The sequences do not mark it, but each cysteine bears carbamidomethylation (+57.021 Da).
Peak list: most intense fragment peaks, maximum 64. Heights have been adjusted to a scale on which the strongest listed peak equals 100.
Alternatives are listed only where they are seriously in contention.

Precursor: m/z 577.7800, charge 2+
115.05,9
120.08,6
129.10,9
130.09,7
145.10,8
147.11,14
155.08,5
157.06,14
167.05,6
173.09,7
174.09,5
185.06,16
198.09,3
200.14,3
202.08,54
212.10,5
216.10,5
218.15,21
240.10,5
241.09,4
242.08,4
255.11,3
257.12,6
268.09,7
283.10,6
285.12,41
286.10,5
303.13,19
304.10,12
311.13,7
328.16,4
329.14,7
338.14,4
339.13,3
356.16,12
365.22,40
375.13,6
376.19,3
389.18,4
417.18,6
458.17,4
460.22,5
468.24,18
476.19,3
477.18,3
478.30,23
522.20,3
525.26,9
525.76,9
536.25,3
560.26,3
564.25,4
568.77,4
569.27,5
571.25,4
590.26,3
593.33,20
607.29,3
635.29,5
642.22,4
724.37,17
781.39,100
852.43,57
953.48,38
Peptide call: SNTAGMDIFAK
Conf.: 99%
Close rivals: none close
Mods: none
Formula: C49H79N13O17S
Calculated mass: 1153.5438 Da
Share of listed intensity explained: 80%
Cleavages seen: 9 of 10
Protein match: Chloride intracellular channel protein 4 (CLIC4, Q9Y696)
Residues: 114-124
Precursor neutral mass: 1153.545 Da
Fragment assignments:
115.05,9 <unknown>
120.08,6 <immonium F>
129.10,9 <y1-H2O>
130.09,7 <y1-NH3>
145.10,8 <internal-TA-CO>
147.11,14 <y1>
155.08,5 <internal-TA-H2O>
157.06,14 <unknown>
167.05,6 <unknown>
173.09,7 <internal-TA>
174.09,5 <a2>
185.06,16 <b2-NH3>
198.09,3 <internal-NT-H2O>
200.14,3 <y2-H2O>
202.08,54 <b2>
212.10,5 <unknown>
216.10,5 <internal-NT>
218.15,21 <y2>
240.10,5 <unknown>
241.09,4 <unknown>
242.08,4 <unknown>
255.11,3 <unknown>
257.12,6 <unknown>
268.09,7 <unknown>
283.10,6 <unknown>
285.12,41 <b3-H2O>
286.10,5 <unknown>
303.13,19 <b3>
304.10,12 <internal-GMD>
311.13,7 <unknown>
328.16,4 <unknown>
329.14,7 <unknown>
338.14,4 <unknown>
339.13,3 <unknown>
356.16,12 <b4-H2O>
365.22,40 <y3>
375.13,6 <internal-AGMD>
376.19,3 <internal-DIF>
389.18,4 <unknown>
417.18,6 <internal-GMDI>
458.17,4 <unknown>
460.22,5 <unknown>
468.24,18 <y9-H2O 2+>
476.19,3 <unknown>
477.18,3 <unknown>
478.30,23 <y4>
522.20,3 <unknown>
525.26,9 <y10-H2O 2+>
525.76,9 <y10-H2O 2+ isotope>
536.25,3 <unknown>
560.26,3 <unknown>
564.25,4 <unknown>
568.77,4 <p-H2O 2+>
569.27,5 <p-H2O 2+ isotope>
571.25,4 <unknown>
590.26,3 <unknown>
593.33,20 <y5>
607.29,3 <unknown>
635.29,5 <unknown>
642.22,4 <unknown>
724.37,17 <y6>
781.39,100 <y7>
852.43,57 <y8>
953.48,38 <y9>

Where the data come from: The specimen is from Homo sapiens. The fragmentation method was HCD.